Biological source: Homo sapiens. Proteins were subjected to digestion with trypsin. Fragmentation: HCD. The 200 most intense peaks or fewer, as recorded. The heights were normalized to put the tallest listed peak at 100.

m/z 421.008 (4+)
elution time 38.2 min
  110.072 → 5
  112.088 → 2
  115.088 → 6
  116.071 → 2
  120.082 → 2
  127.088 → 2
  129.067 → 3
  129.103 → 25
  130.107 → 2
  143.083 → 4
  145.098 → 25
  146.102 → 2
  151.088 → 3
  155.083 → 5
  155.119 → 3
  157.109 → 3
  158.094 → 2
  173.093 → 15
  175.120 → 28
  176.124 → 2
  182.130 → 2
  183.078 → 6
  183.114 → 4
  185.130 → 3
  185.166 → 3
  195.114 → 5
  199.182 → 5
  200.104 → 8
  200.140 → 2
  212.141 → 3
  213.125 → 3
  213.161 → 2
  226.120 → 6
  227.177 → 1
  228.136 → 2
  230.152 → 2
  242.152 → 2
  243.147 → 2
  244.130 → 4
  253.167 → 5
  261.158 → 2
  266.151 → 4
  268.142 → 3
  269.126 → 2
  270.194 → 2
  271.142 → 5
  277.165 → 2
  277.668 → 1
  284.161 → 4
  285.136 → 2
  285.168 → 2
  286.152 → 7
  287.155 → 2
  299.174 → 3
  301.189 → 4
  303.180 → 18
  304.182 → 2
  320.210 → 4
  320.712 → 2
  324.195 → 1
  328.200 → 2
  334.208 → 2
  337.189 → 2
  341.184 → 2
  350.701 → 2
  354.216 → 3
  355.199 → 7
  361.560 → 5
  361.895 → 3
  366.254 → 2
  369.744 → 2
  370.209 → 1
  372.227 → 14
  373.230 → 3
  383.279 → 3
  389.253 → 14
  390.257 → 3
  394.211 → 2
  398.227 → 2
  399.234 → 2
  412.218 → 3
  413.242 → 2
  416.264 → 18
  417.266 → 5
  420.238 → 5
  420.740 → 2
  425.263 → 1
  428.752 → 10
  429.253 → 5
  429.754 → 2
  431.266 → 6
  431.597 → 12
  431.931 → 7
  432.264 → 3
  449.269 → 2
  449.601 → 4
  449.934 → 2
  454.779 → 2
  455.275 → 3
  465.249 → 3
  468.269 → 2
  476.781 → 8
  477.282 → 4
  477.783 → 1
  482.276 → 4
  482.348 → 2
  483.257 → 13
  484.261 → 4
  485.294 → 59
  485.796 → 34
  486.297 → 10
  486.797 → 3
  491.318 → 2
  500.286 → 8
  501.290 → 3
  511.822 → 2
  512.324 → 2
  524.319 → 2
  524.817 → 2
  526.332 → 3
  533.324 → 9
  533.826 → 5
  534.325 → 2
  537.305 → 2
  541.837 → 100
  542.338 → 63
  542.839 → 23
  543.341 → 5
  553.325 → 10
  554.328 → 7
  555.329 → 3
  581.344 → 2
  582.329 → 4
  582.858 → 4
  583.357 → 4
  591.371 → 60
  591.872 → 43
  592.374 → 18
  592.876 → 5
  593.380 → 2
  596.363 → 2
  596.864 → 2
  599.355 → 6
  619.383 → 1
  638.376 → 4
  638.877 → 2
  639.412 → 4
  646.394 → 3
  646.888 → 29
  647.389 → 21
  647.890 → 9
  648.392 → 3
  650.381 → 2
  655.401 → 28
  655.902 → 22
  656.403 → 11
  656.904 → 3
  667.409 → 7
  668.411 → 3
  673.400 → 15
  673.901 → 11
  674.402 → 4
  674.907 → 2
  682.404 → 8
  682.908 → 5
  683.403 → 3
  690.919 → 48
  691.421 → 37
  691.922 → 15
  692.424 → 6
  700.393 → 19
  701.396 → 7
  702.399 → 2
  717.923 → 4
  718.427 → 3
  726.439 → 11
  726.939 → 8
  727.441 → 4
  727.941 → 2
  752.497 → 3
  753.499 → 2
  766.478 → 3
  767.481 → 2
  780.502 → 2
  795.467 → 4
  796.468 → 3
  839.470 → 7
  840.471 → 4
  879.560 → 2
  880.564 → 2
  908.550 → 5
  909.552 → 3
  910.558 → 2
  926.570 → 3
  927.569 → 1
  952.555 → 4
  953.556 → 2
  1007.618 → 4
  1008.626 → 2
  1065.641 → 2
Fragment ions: y1 (175.120), y2 (303.180), y3 (416.264), y4 (553.325), y4(2+) (277.165), y5 (700.393), y5(2+) (350.701), y6(2+) (428.752), y7(2+) (485.294), y8(2+) (541.837), y8(3+) (361.560), y9(2+) (591.371), y10(2+) (655.401), y11(2+) (690.919), y12(2+) (726.439), b2 (230.152), b3 (301.189), b4 (372.227), b5 (500.286), b6 (599.355), b9(2+) (491.318), y1-18 (157.109), y1-17 (158.094), y2-18 (285.168), y2-17 (286.152), y3-17 (399.234), y6-17 (839.470), y7-17 (952.555), y7-17(2+) (476.781), y8-17 (1065.641), y8-17(2+) (533.324), y9-17(2+) (582.858), y10-17(2+) (646.888), y11-17(2+) (682.404), y12-17(2+) (717.923), b2-18 (212.141), b2-17 (213.125), b3-17 (284.161), b4-18 (354.216), b4-17 (355.199), b5-18 (482.276), b5-17 (483.257), b6-18 (581.344), b6-17 (582.329), int. AA-28 (115.088), int. AA (143.083), int. TA-28 (145.098), int. TA-18 (155.083), int. TA (173.093), int. VL-28 (185.166), int. LI-28 (199.182), int. AQ (200.104), int. QV-28 (200.140), int. VL (213.161), int. TAA-18 (226.120), int. LI (227.177), int. QV (228.136), int. IQ (242.152), int. TAA (244.130), int. IR (270.194), int. AAQ (271.142), int. FH (285.136), int. AQV (299.174), int. AAQV (370.209), int. LIR (383.279), int. IRF (417.266), int. VLIR (482.348), int. IRFH (554.328), immonium H (110.072), immonium R-17 (112.088), immonium F (120.082), int. TA-28 M+1 (146.102), y1 M+1 (176.124), y4(2+) M+1 (277.668), y2-17 M+1 (287.155), y2 M+1 (304.182), y8(3+) M+1 (361.895), b4 M+1 (373.230), y6(2+) M+1 (429.253), y6(2+) M+2 (429.754), y7-17(2+) M+1 (477.282), y7-17(2+) M+2 (477.783), b5-17 M+1 (484.261), y7(2+) M+1 (485.796), y7(2+) M+2 (486.297), y7(2+) M+3 (486.797), b5 M+1 (501.290), y8-17(2+) M+1 (533.826), y8-17(2+) M+2 (534.325), y8(2+) M+1 (542.338), y8(2+) M+2 (542.839), y8(2+) M+3 (543.341), int. IRFH M+1 (555.329), y9-17(2+) M+1 (583.357), y9(2+) M+1 (591.872), y9(2+) M+2 (592.374), y9(2+) M+3 (592.876), y10-17(2+) M+1 (647.389), y10-17(2+) M+2 (647.890), y10-17(2+) M+3 (648.392), y10(2+) M+1 (655.902), y10(2+) M+2 (656.403), y10(2+) M+3 (656.904), y11-17(2+) M+1 (682.908), y11(2+) M+1 (691.421), y11(2+) M+2 (691.922), y11(2+) M+3 (692.424), y5 M+1 (701.396), y5 M+2 (702.399), y12-17(2+) M+1 (718.427), y12(2+) M+1 (726.939), y12(2+) M+2 (727.441), y12(2+) M+3 (727.941), y6-17 M+1 (840.471), y7-17 M+1 (953.556)
Candidate peptides:
#1 KTAAQVLIRFHIQR, probability 99%
Modifications: none
Share of listed intensity explained: 79%
Protein match: Aldo-keto reductase family 1 member B10 (AKR1B10, O60218)
Location: 243-256
Species: Homo sapiens
Observed mass: 1680.003 Da
Residues the ladder does not order: K1-T2